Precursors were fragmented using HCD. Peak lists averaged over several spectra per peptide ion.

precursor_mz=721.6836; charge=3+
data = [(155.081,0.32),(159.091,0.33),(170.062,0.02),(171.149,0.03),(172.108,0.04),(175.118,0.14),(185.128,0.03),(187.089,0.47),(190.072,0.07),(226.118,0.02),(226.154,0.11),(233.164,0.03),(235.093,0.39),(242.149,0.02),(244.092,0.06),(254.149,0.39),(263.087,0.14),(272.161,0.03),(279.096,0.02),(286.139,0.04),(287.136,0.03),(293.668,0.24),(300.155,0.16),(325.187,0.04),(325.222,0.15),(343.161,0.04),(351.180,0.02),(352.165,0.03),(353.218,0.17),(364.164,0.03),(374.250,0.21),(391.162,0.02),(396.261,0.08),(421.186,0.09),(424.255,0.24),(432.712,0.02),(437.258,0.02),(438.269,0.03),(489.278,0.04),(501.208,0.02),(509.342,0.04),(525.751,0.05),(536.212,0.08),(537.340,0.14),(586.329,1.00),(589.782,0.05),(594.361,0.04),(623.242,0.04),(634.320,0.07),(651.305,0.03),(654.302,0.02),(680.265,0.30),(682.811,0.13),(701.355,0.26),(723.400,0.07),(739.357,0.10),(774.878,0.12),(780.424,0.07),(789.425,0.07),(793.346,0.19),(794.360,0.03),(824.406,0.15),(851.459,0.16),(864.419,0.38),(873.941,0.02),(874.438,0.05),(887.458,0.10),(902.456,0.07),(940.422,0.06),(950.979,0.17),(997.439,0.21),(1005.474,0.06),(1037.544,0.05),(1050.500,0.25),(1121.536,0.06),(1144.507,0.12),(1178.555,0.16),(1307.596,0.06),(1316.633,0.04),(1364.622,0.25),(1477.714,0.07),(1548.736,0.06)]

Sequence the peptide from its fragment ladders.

Given a precursor m/z of 721.6836 and a charge of 3+, the neutral mass equals 2162.029 Da.

y-ion ladder, read starting at the C-terminus, from H2O plus a proton (19.018):
y1 175.118: +156.100 = R
y3 374.250: +199.132 = a gap consistent with A + K
y4 489.278: +115.028 = D
y5 586.329: +97.051 = P
y6 701.355: +115.026 = D
y7 864.419: +163.064 = Y
y8 1050.500: +186.081 = W
y9 1121.536: +71.036 = A
y10 1178.555: +57.019 = G
y11 1307.596: +129.041 = E
y12 1364.622: +57.026 = G
y13 1477.714: +113.092 = L/I
y14 1548.736: +71.022 = A
Subtracting the last y ion from MH+: 614.30 = a stretch of undetermined residues

Combined: [614.30 Da]ALGEGAWYDPD[199.132 Da]R. These steps give only the mass of each gap. L stands for leucine or isoleucine, which have the same mass.

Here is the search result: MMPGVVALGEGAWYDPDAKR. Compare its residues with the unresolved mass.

- MMPGVV: calculated 614.292, observed 614.30
- AK: calculated 199.132, observed 199.132
Its calculated mass is 2162.029 Da, and the precursor gives 2162.029.

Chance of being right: 99%
Peak assignments:
- internal PG, 155.08
- Imm-W, 159.09
- y1, 175.12
- internal AL, 185.13
- a2, 235.09
- internal ALG, 242.15
- internal GEG, 244.09
- internal PGV, 254.15
- b2, 263.09
- internal YD, 279.10
- y5++, 293.67
- internal LGE, 300.16
- y6++, 351.18
- internal PGVV, 353.22
- y3, 374.25
- internal AWY, 421.19
- internal PGVVA, 424.26
- y7++, 432.71
- y4, 489.28
- y8++, 525.75
- internal AWYD, 536.21
- internal PGVVAL, 537.34
- y5, 586.33
- y10++, 589.78
- y18+++, 634.32
- y11++, 654.30
- y12++, 682.81
- y6, 701.36
- y13++, 739.36
- y14++, 774.88
- y15++, 824.41
- y7, 864.42
- y16++, 873.94
- y16++ iso1, 874.44
- y17++, 902.46
- y18++, 950.98
- y8, 1050.50
- y9, 1121.54
- y10, 1178.56
- y11, 1307.60
- y12, 1364.62
- y13, 1477.71
- y14, 1548.74